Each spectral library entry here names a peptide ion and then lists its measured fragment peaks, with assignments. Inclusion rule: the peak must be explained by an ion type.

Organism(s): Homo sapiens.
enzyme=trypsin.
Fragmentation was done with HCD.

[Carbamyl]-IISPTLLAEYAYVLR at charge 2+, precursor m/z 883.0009
129.103 Th / 49 <a1>
136.076 Th / 38 <imm. Y>
157.098 Th / 49 <b1>
171.113 Th / 13 <int(PT-CO)>
173.129 Th / 13 <int(IS-CO)>
175.119 Th / 39 <y1>
181.097 Th / 14 <int(PT-H2O)>
183.113 Th / 15 <int(IS-H2O)>
185.092 Th / 10 <int(SP)>
185.129 Th / 13 <int(LA)>
185.165 Th / 10 <int(VL-CO)>
187.145 Th / 14 <int(TL-CO)>
197.129 Th / 10 <int(TL-H2O)>
199.108 Th / 14 <int(PT)>
199.181 Th / 18 <int(LL-CO)>
201.124 Th / 40 <int(IS)>
213.160 Th / 10 <int(VL)>
215.139 Th / 17 <int(TL)>
227.176 Th / 17 <int(LL)>
268.130 Th / 14 <int(SPT-H2O)>
270.182 Th / 61 <b2>
286.140 Th / 13 <int(SPT)>
288.203 Th / 14 <y2>
294.182 Th / 18 <int(PTL-H2O)>
312.192 Th / 18 <int(PTL)>
339.204 Th / 9 <b3-H2O>
357.215 Th / 30 <b3>
387.272 Th / 9 <y3>
537.306 Th / 13 <b5-H2O>
550.339 Th / 19 <y4>
621.375 Th / 15 <y5>
784.438 Th / 37 <y6>
913.479 Th / 41 <y7>
984.517 Th / 100 <y8>
1097.605 Th / 65 <y9>
1210.690 Th / 23 <y10>
1311.741 Th / 14 <y11>
1408.787 Th / 85 <y12>
1495.824 Th / 28 <y13>
Estimated probability: 0.99

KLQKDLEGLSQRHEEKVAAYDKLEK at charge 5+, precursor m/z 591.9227
242.149 Th / 19 <int(VAA)>
258.144 Th / 28 <y2-H2O>
276.154 Th / 25 <y2>
370.244 Th / 23 <b3>
389.238 Th / 26 <y3>
398.214 Th / 18 <y6++>
469.248 Th / 18 <y8++>
517.333 Th / 39 <y4>
588.519 Th / 40 <precursor-NH3^5>
588.717 Th / 57 <precursor-NH3^5 isotope>
588.919 Th / 32 <precursor-NH3^5 2nd isotope>
597.982 Th / 24 <b15+++>
613.366 Th / 18 <b5>
632.360 Th / 45 <y5>
640.679 Th / 30 <b16+++>
644.344 Th / 24 <y16+++>
701.039 Th / 57 <y18+++>
744.054 Th / 30 <y19+++>
795.428 Th / 61 <y6>
866.461 Th / 65 <y7>
896.473 Th / 27 <b15++>
937.498 Th / 100 <y8>
1036.569 Th / 29 <y9>
Estimated probability: 0.99

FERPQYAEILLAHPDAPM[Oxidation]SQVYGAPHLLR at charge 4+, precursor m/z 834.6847
235.119 Th / 15 <int(HP)>
245.096 Th / 9 <int(PM[Oxidation])>
251.150 Th / 6 <int(HL)>
288.203 Th / 5 <y2>
318.204 Th / 9 <y5++>
401.287 Th / 5 <y3>
460.185 Th / 5 <int(PM[Oxidation]SQ)>
463.763 Th / 7 <y8++>
528.210 Th / 5 <int(PDAPM[Oxidation])>
538.344 Th / 6 <y4>
618.372 Th / 6 <y5-NH3>
624.322 Th / 7 <b10++>
635.399 Th / 51 <y5>
706.434 Th / 10 <y6>
763.458 Th / 67 <y7>
890.946 Th / 8 <b15++>
891.453 Th / 12 <b15++ isotope>
926.515 Th / 100 <y8>
1021.472 Th / 24 <b8>
1025.587 Th / 30 <y9>
1048.517 Th / 6 <b18++>
1049.023 Th / 8 <b18++ isotope>
1134.551 Th / 13 <b9>
1147.556 Th / 6 <b20-NH3++>
1247.650 Th / 8 <b10>
1339.671 Th / 7 <y24++>
1360.707 Th / 5 <b11>
1431.764 Th / 18 <b12>
1432.765 Th / 19 <b12 isotope>
1568.809 Th / 18 <b13>
Estimated probability: 0.99

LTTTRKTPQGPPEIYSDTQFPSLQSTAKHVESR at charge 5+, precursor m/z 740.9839
262.150 Th / 10 <y2>
298.176 Th / 4 <b3-H2O>
391.193 Th / 4 <y3>
426.235 Th / 4 <int(PSLQ)>
480.593 Th / 13 <y13+++>
490.258 Th / 5 <y4>
571.798 Th / 4 <y10++>
627.322 Th / 15 <y5>
628.338 Th / 11 <y11++>
663.013 Th / 6 <b18+++>
671.855 Th / 15 <y12++>
704.383 Th / 29 <b13++>
711.379 Th / 7 <y13-H2O++>
720.382 Th / 100 <y13++>
751.916 Th / 5 <b14-H2O++>
752.417 Th / 5 <b14-NH3++>
755.409 Th / 9 <y6>
760.925 Th / 37 <b14++>
785.407 Th / 4 <y14-NH3++>
793.916 Th / 37 <y14++>
802.472 Th / 4 <b7>
826.449 Th / 6 <y7>
842.459 Th / 15 <b15++>
849.432 Th / 10 <y15-NH3++>
885.973 Th / 6 <b16++>
908.470 Th / 4 <y16++>
927.504 Th / 7 <y8>
943.484 Th / 26 <b17++>
985.003 Th / 7 <b18-H2O++>
994.019 Th / 4 <b18++>
1009.491 Th / 5 <y18++>
1014.533 Th / 22 <y9>
1049.542 Th / 6 <b19-NH3++>
1058.037 Th / 10 <b19++>
1084.599 Th / 4 <b10>
1142.595 Th / 9 <y10>
1342.710 Th / 4 <y12>
1439.763 Th / 6 <y13>
Estimated probability: 0.99